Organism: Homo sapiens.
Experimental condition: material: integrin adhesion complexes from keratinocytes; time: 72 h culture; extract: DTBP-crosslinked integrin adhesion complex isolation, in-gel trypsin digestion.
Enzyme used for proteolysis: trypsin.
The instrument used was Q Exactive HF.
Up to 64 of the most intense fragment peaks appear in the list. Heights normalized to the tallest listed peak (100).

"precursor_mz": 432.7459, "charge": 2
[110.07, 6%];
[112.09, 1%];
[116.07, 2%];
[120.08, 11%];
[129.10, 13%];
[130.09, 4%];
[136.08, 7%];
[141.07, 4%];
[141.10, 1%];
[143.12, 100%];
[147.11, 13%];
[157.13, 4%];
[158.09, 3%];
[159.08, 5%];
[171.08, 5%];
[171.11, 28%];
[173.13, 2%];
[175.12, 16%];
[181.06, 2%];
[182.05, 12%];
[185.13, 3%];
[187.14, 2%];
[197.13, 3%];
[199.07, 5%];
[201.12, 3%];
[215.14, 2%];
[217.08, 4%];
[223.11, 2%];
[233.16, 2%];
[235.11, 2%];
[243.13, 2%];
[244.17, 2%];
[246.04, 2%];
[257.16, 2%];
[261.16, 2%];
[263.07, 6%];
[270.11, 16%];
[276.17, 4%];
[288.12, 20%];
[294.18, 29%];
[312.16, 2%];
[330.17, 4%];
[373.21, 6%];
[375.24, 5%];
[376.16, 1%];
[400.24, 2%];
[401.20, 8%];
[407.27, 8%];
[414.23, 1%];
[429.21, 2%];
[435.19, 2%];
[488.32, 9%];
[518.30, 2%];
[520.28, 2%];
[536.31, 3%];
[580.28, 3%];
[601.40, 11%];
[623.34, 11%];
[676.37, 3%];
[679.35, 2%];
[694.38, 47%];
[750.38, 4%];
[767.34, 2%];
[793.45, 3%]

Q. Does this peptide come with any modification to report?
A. No modifications to list.

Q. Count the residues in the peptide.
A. 8 residues in total.

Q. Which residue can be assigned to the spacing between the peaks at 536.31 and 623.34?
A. They sit 87.03 apart, and that matches serine (S) (residue mass 87.03).

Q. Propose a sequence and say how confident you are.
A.
  AVASEIFK | firm

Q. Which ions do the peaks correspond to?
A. y1 at 147.11, y2 at 294.18, y3 at 407.27, y4 at 536.31, y5 at 623.34, y6 at 694.38, y7 at 793.45, b2 at 171.11, y1-H2O at 129.10, y1-NH3 at 130.09, y2-H2O at 276.17, y4-H2O at 518.30, y6-H2O at 676.37, a2 at 143.12, int(AS-H2O) at 141.07, int(AS) at 159.08, int(SE-H2O) at 199.07, int(EI-CO) at 215.14, int(SE) at 217.08, int(IF-CO) at 233.16, int(EI) at 243.13, int(IF) at 261.16, int(ASE-H2O) at 270.11, int(ASE) at 288.12, int(SEI-H2O) at 312.16, int(SEI) at 330.17, int(ASEI) at 401.20, Imm-F at 120.08